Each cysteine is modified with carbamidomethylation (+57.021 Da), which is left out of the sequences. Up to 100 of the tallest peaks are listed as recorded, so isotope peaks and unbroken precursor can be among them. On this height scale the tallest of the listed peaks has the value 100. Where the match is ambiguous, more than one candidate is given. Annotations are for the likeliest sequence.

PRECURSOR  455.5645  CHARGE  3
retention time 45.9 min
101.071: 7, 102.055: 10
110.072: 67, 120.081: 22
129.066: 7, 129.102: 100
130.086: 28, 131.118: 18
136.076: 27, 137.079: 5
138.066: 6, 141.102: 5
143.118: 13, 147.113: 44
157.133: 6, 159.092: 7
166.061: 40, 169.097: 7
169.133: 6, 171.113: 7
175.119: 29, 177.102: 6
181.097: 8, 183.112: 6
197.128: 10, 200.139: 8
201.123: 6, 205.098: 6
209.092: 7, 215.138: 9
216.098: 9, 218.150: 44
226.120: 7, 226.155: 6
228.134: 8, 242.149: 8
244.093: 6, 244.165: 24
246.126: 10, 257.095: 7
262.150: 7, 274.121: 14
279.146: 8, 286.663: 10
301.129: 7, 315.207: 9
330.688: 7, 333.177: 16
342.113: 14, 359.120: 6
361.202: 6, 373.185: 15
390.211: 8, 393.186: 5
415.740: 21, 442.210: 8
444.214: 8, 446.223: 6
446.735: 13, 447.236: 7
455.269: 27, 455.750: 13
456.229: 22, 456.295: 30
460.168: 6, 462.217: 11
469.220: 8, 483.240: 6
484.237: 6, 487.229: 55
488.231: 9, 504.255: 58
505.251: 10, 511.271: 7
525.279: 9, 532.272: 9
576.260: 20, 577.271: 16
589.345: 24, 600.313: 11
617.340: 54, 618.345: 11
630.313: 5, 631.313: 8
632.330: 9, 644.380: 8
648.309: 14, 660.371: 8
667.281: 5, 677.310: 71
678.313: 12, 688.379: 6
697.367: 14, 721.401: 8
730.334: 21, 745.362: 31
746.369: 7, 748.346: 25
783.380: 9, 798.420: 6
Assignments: y1+ (147.113), y2+ (218.150), y3+ (333.177), y4+ (462.217), y5+ (576.260), y6+ (677.310), y7+ (748.346), b4+ (390.211), b5+ (504.255), b6+ (617.340), b7+ (688.379), y1-H2O+ (129.102), y1-NH3+ (130.086), y2-H2O+ (200.139), y2-NH3+ (201.123), y7-H2O+ (730.334), b2-NH3+ (169.097), b4-NH3+ (373.185), b5-NH3+ (487.229), b6-NH3+ (600.313), a6+ (589.345), NED internal (359.120), TNED internal (460.168), immonium E (102.055), immonium F (120.081), b5-NH3+ M+1 (488.231), b6+ M+1 (618.345), y6+ M+1 (678.313)
Likeliest peptide: KGFGNIATNEDAK
Conf.: 99%
Not ruled out: none
Mods: none; Elemental formula: C58H93N17O21; Calculated monoisotopic mass: 1363.6732 Da; Mass error: -1.1 ppm; Bonds covered: 9 of 12; Observed mass: 1363.672 Da; Residues whose order the peaks leave open: K1-G4

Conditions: The sample derives from Mus musculus. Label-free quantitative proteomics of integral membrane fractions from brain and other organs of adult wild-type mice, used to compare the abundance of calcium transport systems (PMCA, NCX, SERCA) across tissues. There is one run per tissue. Experimental condition: genotype: wild type; material: heart; extract: integral membrane fraction (carbonate-extracted); time: adult. Protease for the digest: trypsin.